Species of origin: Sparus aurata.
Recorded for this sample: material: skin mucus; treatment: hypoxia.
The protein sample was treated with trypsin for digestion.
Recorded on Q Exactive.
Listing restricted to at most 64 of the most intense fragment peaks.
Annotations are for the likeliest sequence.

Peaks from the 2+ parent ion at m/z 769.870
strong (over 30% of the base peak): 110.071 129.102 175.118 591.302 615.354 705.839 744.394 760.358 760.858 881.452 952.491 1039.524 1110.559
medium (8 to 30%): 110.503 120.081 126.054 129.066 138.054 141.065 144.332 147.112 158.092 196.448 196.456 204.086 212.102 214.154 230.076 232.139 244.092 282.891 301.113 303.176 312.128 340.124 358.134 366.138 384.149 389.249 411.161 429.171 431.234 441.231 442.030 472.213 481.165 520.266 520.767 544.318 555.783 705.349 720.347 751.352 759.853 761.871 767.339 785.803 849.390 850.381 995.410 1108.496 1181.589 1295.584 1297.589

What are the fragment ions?
110.07: imm. H, 129.07: b2, 158.09: a3, 175.12: y1, 230.08: int GGD, 232.14: y2, 244.09: int GDA, 301.11: int AGGD, 303.18: y3, 340.12: b5-H2O, 358.13: b5, 411.16: b6-H2O, 429.17: b6, 431.23: y4, 441.23: y8++, 520.27: y10++, 544.32: y5, 555.78: y11++, 591.30: y12++, 615.35: y6, 705.84: y15++, 744.39: y7, 760.86: prec-H2O++, 881.45: y8, 952.49: y9, 995.41: b12, 1039.52: y10, 1108.50: b13, 1110.56: y11, 1181.59: y12

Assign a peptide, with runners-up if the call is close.
GAGGDAASAHEALQAGR
Posterior probability: 99%